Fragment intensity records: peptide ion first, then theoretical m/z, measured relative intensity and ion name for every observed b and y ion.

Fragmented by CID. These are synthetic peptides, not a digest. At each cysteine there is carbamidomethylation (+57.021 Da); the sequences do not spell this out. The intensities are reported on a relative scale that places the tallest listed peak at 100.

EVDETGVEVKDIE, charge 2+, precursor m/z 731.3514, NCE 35
229.118,5 "b2"
261.145,6 "y2"
344.145,3 "b3"
376.171,4 "y3"
416.227,1 "y7++"
473.188,9 "b4"
495.261,1 "y9++"
504.266,92 "y4"
543.769,4 "b10++"
559.782,1 "y10++"
574.235,13 "b5"
601.283,69 "b11++"
603.335,47 "y5"
617.296,7 "y11++"
631.257,16 "b6"
657.825,100 "b12++"
730.325,1 "b7"
732.377,1 "y6"
831.446,19 "y7"
859.368,26 "b8"
888.467,70 "y8"
958.436,54 "b9"
989.515,40 "y9"
1086.531,16 "b10"
1118.558,9 "y10"
1201.558,78 "b11"
1233.584,27 "y11"
1314.642,50 "b12"
1332.653,1 "y12"

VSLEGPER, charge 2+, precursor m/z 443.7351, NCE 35
175.119,3 "y1"
187.108,23 "b2"
294.143,1 "y5++"
300.192,5 "b3"
304.162,1 "y2"
350.685,52 "y6++"
394.201,7 "y7++"
401.214,27 "y3"
429.234,46 "b4"
458.236,100 "y4"
486.256,6 "b5"
583.309,1 "b6"
587.278,65 "y5"
700.362,81 "y6"
712.351,3 "b7"
787.394,26 "y7"

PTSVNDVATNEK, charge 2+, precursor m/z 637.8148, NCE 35
199.108,11 "b2"
276.155,4 "y2"
286.140,6 "b3"
331.179,1 "y6++"
385.208,9 "b4"
390.198,12 "y3"
445.714,2 "y8++"
491.246,31 "y4"
495.249,1 "y9++"
499.251,8 "b5"
538.765,2 "y10++"
562.283,62 "y5"
589.288,9 "y11++"
614.278,28 "b6"
661.352,44 "y6"
713.346,8 "b7"
776.378,32 "y7"
784.384,6 "b8"
885.431,3 "b9"
890.421,90 "y8"
989.490,26 "y9"
999.474,3 "b10"
1076.522,100 "y10"
1128.517,5 "b11"
1177.570,25 "y11"

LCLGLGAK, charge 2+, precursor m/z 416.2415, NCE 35
147.113,5 "y1"
194.631,1 "y4++"
218.150,1 "y2"
274.122,46 "b2"
275.171,10 "y3"
279.684,1 "y6++"
359.699,6 "y7++"
387.206,12 "b3"
388.255,8 "y4"
444.228,1 "b4"
445.277,26 "y5"
557.312,2 "b5"
558.361,100 "y6"
614.333,1 "b6"
685.370,2 "b7"
718.392,19 "y7"

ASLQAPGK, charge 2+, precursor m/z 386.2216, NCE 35
147.113,5 "y1"
159.076,34 "b2"
204.134,6 "y2"
250.645,1 "y5++"
272.160,18 "b3"
301.187,53 "y3"
307.187,79 "y6++"
350.703,34 "y7++"
372.224,82 "y4"
400.219,29 "b4"
471.256,24 "b5"
500.283,100 "y5"
568.309,7 "b6"
613.367,93 "y6"
625.330,6 "b7"
700.399,12 "y7"

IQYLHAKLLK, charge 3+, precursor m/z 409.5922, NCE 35
147.113,1 "y1"
187.144,1 "y3++"
242.150,17 "b2"
251.192,1 "y4++"
260.197,1 "y2"
286.710,1 "y5++"
328.182,3 "b5++"
355.240,8 "y6++"
363.700,1 "b6++"
373.281,1 "y3"
411.782,1 "y7++"
427.748,1 "b7++"
484.290,21 "b8++"
493.313,100 "y8++"
501.376,2 "y4"
518.297,1 "b4"
540.832,6 "b9++"
557.343,33 "y9++"
572.413,4 "y5"
655.356,1 "b5"
709.472,2 "y6"
726.393,1 "b6"
822.556,1 "y7"
854.488,1 "b7"
967.572,1 "b8"
985.619,1 "y8"

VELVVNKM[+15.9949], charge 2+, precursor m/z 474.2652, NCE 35
166.053,6 "y1"
229.118,65 "b2"
254.133,1 "y4++"
294.148,5 "y2"
303.668,1 "y5++"
342.202,45 "b3"
360.210,9 "y6++"
391.742,2 "b7++"
408.191,32 "y3"
424.731,2 "y7++"
441.271,44 "b4"
507.260,85 "y4"
540.339,15 "b5"
606.328,55 "y5"
654.382,4 "b6"
719.412,100 "y6"
782.477,14 "b7"
848.455,3 "y7"

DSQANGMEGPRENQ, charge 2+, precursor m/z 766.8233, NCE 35
261.119,4 "y2"
331.125,4 "b3"
390.162,2 "y3"
402.162,11 "b4"
415.194,1 "y7++"
509.225,1 "y9++"
516.205,8 "b5"
546.263,2 "y4"
566.246,1 "y10++"
572.246,2 "b11++"
573.226,4 "b6"
601.765,4 "y11++"
636.767,1 "b12++"
643.316,32 "y5"
665.794,13 "y12++"
693.789,12 "b13++"
700.337,100 "y6"
704.267,15 "b7"
709.310,5 "y13++"
829.380,57 "y7"
833.309,26 "b8"
890.331,9 "b9"
960.420,12 "y8"
987.384,1 "b10"
1017.442,39 "y9"
1131.485,27 "y10"
1143.485,8 "b11"
1202.522,15 "y11"
1272.527,11 "b12"
1330.580,1 "y12"
1386.570,9 "b13"

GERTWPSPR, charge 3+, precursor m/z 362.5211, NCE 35
136.589,1 "y2++"
172.090,1 "b3++"
175.119,2 "y1"
180.106,1 "y3++"
187.071,2 "b2"
222.614,1 "b4++"
228.632,50 "y4++"
272.172,5 "y2"
315.653,100 "b5++"
321.672,1 "y5++"
343.172,2 "b3"
359.204,1 "y3"
372.195,1 "y6++"
407.696,7 "b7++"
444.220,4 "b4"
450.246,2 "y7++"
456.222,45 "b8++"
456.257,45 "y4"
630.299,23 "b5"
642.336,1 "y5"
727.352,1 "b6"
743.383,1 "y6"
814.384,1 "b7"

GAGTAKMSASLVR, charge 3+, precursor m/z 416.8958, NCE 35
129.066,10 "b2"
175.119,3 "y1"
186.087,2 "b3"
194.139,1 "y3++"
237.655,6 "y4++"
273.174,3 "y5++"
274.187,15 "y2"
287.135,5 "b4"
309.157,1 "b7++"
316.690,2 "y6++"
352.673,4 "b8++"
358.172,3 "b5"
382.210,3 "y7++"
387.271,9 "y3"
388.192,16 "b9++"
431.708,4 "b10++"
446.258,5 "y8++"
474.303,24 "y4"
481.776,16 "y9++"
486.267,1 "b6"
488.250,8 "b11++"
532.300,7 "y10++"
537.784,2 "b12++"
545.341,5 "y5"
560.811,100 "y11++"
617.308,2 "b7"
632.373,3 "y6"
704.340,3 "b8"
763.413,1 "y7"
775.377,3 "b9"
862.409,1 "b10"
975.493,1 "b11"

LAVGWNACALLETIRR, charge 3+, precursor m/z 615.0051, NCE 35
175.119,1 "y1"
185.128,3 "b2"
273.180,1 "y4++"
284.197,2 "b3"
331.220,1 "y2"
337.701,1 "y5++"
341.218,1 "b4"
394.243,1 "y6++"
444.304,1 "y3"
450.785,1 "y7++"
486.303,1 "y8++"
527.298,2 "b5"
545.352,1 "y4"
566.319,4 "y9++"
601.837,5 "y10++"
641.341,1 "b6"
658.859,17 "y11++"
674.394,1 "y5"
712.378,1 "b7"
751.898,16 "y12++"
780.409,96 "y13++"
787.478,1 "y6"
829.943,100 "y14++"
865.462,14 "y15++"
872.408,1 "b8"
900.562,1 "y7"
943.445,1 "b9"
1169.614,1 "b11"
1298.656,1 "b12"

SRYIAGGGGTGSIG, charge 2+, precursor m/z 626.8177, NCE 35
189.123,4 "y2"
244.140,3 "b2"
276.155,2 "y3"
333.177,3 "y4"
353.188,1 "b7++"
407.204,4 "b3"
410.209,1 "b9++"
434.225,4 "y5"
460.733,2 "b10++"
489.244,6 "b11++"
491.246,5 "y6"
520.288,50 "b4"
532.760,59 "b12++"
548.267,7 "y7"
583.302,2 "y13++"
589.302,100 "b13++"
591.325,58 "b5"
605.289,10 "y8"
648.346,12 "b6"
662.310,38 "y9"
705.368,11 "b7"
733.348,42 "y10"
762.389,10 "b8"
819.411,9 "b9"
846.432,4 "y11"
920.458,18 "b10"
977.480,13 "b11"
1009.495,10 "y12"
1064.512,39 "b12"
1165.596,1 "y13"

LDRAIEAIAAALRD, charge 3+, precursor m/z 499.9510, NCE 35
202.119,1 "y3++"
229.118,1 "b2"
273.156,3 "y5++"
285.174,1 "b5++"
290.146,11 "y2"
308.674,10 "y6++"
349.695,2 "b6++"
365.216,5 "y7++"
385.214,8 "b7++"
385.219,8 "b3"
400.735,4 "y8++"
403.230,26 "y3"
441.756,42 "b8++"
465.256,7 "y9++"
474.267,43 "y4"
477.274,100 "b9++"
512.793,16 "b10++"
521.798,1 "y10++"
545.304,39 "y5"
548.311,27 "b11++"
569.341,2 "b5"
604.854,21 "b12++"
616.341,23 "y6"
635.367,1 "y12++"
682.904,89 "b13++"
692.881,3 "y13++"
698.383,1 "b6"
729.425,2 "y7"
769.420,7 "b7"
800.462,1 "y8"
882.504,5 "b8"
929.505,1 "y9"
953.541,1 "b9"
1024.579,1 "b10"
1095.616,1 "b11"